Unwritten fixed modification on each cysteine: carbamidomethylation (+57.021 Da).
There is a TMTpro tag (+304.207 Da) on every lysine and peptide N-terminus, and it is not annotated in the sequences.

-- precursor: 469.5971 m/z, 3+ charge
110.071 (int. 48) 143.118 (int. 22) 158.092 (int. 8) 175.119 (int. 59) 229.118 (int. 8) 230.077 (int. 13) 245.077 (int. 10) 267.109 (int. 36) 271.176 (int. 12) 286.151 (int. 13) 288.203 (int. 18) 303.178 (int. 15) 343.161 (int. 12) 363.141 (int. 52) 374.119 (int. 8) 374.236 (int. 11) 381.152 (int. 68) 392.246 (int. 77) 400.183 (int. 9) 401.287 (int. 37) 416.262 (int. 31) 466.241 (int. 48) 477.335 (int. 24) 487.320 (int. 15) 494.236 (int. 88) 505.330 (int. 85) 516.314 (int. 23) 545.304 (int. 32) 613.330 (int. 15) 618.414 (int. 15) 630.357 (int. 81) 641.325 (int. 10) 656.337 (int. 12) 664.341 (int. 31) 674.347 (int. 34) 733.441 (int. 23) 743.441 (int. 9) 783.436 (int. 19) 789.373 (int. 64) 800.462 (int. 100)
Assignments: 175.12: y1, 303.18: y2, 416.26: y3, 545.30: y4, 674.35: y5, 789.37: y6, 392.25: b1, 505.33: b2, 618.41: b3, 733.44: b4, 158.09: y1-NH3, 286.15: y2-NH3, 656.34: y5-H2O, 487.32: b2-H2O, 477.34: a2, 374.12: int(DEE)
Leading candidate: SILDEELQR
Reliability: high
Competing matches: nothing close
Modifications: only the fixed ones
Formula: C54[13C]7H104N14[15N]2O21
Backbone bonds with an ion: 8 of 8
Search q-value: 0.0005
Neutral mass: 1405.769 Da

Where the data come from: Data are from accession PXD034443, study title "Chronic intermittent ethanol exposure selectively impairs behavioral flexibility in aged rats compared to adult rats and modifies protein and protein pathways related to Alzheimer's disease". In terms of species, the sample is from Rattus norvegicus. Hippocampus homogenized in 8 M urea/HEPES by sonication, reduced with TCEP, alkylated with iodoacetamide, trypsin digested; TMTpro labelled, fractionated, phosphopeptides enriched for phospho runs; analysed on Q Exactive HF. Sample details: material: hippocampus; time: young adult (8 weeks old at start); tmt mix: ethanol gavage and water gavage rats; fraction: 15. The enzyme used for digestion was trypsin. Which instrument? Q Exactive HF.